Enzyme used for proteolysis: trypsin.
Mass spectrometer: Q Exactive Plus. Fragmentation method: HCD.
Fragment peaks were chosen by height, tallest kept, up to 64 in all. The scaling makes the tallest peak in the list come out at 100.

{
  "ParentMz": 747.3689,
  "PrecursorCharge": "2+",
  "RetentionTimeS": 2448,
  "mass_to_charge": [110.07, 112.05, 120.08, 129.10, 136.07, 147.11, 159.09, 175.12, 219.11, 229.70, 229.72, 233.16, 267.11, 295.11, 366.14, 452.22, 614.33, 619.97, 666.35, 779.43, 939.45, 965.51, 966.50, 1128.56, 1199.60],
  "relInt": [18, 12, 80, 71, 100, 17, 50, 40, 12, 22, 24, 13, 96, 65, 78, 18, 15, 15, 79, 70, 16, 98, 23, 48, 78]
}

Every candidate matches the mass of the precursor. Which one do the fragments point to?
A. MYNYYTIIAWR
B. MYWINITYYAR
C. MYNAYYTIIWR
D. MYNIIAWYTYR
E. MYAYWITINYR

Best fit: E
Matches among the b and y ions: 3 for A, 3 for B, 3 for C, 3 for D and 9 for E.

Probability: 99%
Peak identities: 136.07 imm(Y); 965.51 y7; 267.11 a2; 666.35 y5; 1199.60 y9; 366.14 b3; 779.43 y6; 295.11 b2; 159.09 imm(W); 1128.56 y8; 175.12 y1; 452.22 y3